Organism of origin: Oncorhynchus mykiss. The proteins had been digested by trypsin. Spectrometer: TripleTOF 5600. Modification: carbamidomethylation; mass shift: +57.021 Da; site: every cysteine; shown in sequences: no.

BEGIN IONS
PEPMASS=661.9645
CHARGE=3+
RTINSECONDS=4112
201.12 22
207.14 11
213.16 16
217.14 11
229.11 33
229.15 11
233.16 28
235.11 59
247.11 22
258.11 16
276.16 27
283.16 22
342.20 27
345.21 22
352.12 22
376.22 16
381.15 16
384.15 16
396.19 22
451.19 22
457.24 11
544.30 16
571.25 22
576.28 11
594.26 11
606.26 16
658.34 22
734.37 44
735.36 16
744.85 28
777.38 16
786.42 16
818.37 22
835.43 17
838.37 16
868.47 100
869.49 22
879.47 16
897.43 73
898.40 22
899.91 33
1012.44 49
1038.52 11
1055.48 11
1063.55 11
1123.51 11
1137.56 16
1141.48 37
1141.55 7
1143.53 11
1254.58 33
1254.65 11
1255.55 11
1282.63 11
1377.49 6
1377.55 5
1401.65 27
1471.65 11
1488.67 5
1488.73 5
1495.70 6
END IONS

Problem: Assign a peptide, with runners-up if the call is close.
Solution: GQYFSFLEDYGTHYTR
Certainty: 0.99
Alternatives: -

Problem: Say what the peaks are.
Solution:
571.25,y9²⁺
734.37,y6
744.85,y12²⁺
818.37,y13²⁺
897.43,y7
899.91,y14²⁺
1012.44,y8
1141.48,y9
1254.58,y10
1401.65,y11
1471.65,y12-NH3
1488.67,y12

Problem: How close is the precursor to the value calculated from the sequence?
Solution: The calculated m/z is 661.9672, so the error is -4.1 ppm.